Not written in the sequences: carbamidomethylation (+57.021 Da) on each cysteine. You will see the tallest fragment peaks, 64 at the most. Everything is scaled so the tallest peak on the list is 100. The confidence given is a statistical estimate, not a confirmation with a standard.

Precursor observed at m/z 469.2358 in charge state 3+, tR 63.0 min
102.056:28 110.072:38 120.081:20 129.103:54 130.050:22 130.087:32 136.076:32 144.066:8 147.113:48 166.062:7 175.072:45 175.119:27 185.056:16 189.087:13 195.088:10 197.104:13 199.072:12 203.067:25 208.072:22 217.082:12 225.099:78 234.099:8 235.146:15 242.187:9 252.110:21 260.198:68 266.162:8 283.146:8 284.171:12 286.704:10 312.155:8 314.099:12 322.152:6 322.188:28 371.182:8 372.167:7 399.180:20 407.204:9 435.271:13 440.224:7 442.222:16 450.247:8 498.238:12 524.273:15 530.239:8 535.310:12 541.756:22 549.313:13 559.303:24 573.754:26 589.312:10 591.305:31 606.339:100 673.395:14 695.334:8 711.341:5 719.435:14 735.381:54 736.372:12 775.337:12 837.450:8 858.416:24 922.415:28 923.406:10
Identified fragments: {"147.113": "y1 +K", "260.198": "y2 +L", "591.305": "y10++", "440.224": "y11+++ +H", "225.099": "b2 +SH", "372.167": "b3 +F", "407.204": "b7++", "573.754": "b10++ +M[Oxidation]AD", "129.103": "y1-H2O", "130.087": "y1-NH3", "242.187": "y2-H2O", "559.303": "y10-CH4SO++", "197.104": "a2", "110.072": "Imm-H", "120.081": "Imm-F"}
Proposed sequence: SHFGRDLM[Oxidation]ADLK
How sure: 0.90
Modifications: oxidation on M8
Error: +2.5 ppm
Backbone bonds with an ion: 6 of 11
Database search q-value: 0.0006
Observed mass: 1404.686 Da
Order not shown by the fragments: G4-L7, M8-D10

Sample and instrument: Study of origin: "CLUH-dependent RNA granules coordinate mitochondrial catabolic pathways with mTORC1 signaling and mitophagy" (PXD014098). The origin of the sample is Mus musculus. Sample conditions: material: primary hepatocytes; genotype: liver-specific Cluh knockout. Protein digestion was performed with trypsin. MS instrument: Q Exactive | fragmentation: HCD.